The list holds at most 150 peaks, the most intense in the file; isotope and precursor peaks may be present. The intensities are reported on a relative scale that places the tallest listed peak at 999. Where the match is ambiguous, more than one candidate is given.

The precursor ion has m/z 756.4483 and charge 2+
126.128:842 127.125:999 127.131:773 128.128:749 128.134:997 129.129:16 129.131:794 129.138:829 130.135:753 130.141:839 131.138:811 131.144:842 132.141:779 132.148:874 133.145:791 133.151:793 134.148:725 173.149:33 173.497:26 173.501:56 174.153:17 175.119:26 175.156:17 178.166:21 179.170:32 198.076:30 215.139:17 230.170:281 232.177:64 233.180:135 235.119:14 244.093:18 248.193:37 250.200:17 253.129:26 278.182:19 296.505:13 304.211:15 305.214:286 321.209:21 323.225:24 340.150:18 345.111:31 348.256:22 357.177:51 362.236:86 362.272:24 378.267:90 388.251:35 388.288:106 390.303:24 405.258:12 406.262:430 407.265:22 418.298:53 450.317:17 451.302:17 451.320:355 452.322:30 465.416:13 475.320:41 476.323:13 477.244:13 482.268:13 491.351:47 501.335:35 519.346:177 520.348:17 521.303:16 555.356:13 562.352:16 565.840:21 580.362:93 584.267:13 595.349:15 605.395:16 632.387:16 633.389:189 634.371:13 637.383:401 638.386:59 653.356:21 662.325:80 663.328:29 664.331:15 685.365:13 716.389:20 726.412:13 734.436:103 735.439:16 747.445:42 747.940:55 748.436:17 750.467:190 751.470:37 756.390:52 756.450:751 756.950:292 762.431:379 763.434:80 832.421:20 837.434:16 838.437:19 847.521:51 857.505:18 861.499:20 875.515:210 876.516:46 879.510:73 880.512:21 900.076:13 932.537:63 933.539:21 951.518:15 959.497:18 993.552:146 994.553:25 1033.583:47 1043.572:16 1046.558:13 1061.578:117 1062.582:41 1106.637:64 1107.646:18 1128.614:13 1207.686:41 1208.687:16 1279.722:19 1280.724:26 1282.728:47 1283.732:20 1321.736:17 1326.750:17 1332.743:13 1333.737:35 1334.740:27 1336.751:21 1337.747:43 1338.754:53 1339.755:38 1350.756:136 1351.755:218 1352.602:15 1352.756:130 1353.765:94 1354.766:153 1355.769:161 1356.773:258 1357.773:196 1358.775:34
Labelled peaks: 126.128 = tag reporter, 127.125 = tag reporter, 127.131 = tag reporter, 128.128 = tag reporter, 128.134 = tag reporter, 129.129 = tag reporter, 129.131 = tag reporter, 129.138 = tag reporter, 130.135 = tag reporter, 130.141 = tag reporter, 131.138 = tag reporter, 131.144 = tag reporter, 132.141 = tag reporter, 132.148 = tag reporter, 133.145 = tag reporter, 133.151 = tag reporter, 134.148 = tag reporter, 244.093 = int NE, 305.214 = whole tag, 357.177 = int INE, 378.267 = a1, 406.262 = b1, 407.265 = b1 iso1, 451.320 = y1, 452.322 = y1 iso1, 491.351 = a2, 501.335 = b2-18, 519.346 = b2, 520.348 = b2 iso1, 562.352 = y2-18, 580.362 = y2, 605.395 = a3, 633.389 = b3, 637.383 = y3, 638.386 = y3 iso1, 734.436 = a4, 735.439 = a4 iso1, 747.445 = parent-18(2+), 747.940 = parent-17(2+), 748.436 = parent-17(2+) iso1, 750.467 = y4, 751.470 = y4 iso1, 756.450 = parent(2+), 756.950 = parent(2+) iso1, 762.431 = b4, 763.434 = b4 iso1, 847.521 = a5, 857.505 = b5-18, 861.499 = y5-18, 875.515 = b5, 876.516 = b5 iso1, 879.510 = y5, 880.512 = y5 iso1, 932.537 = b6, 933.539 = b6 iso1, 993.552 = y6, 994.553 = y6 iso1, 1033.583 = a7, 1043.572 = b7-18, 1061.578 = b7, 1062.582 = b7 iso1, 1106.637 = y7, 1107.646 = y7 iso1
Leading candidate: [TMTpro]-TINELGEK[TMTpro]
Probability correct: 0.99
Modifications: a TMTpro tag on the N-terminus and a TMTpro tag on K8 | Molecular formula: C54[13C]14H116N12[15N]4O21 | Intensity explained: 83% | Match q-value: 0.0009 | Source protein: Dihydrolipoyllysine-residue succinyltransferase component of 2-oxoglutarate dehydrogenase complex, mitochondrial (Dlst, Q01205) | Position in protein: 347-354 | Taxon: Rattus norvegicus | Measured neutral mass: 1510.882 Da | Stretches of unproven order: none

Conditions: The specimen is from Rattus norvegicus. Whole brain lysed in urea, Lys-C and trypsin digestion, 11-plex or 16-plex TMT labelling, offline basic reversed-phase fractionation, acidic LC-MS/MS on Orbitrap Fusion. Sample details: material: whole brain. Digest: trypsin. Recorded with HCD fragmentation (instrument: Orbitrap Fusion).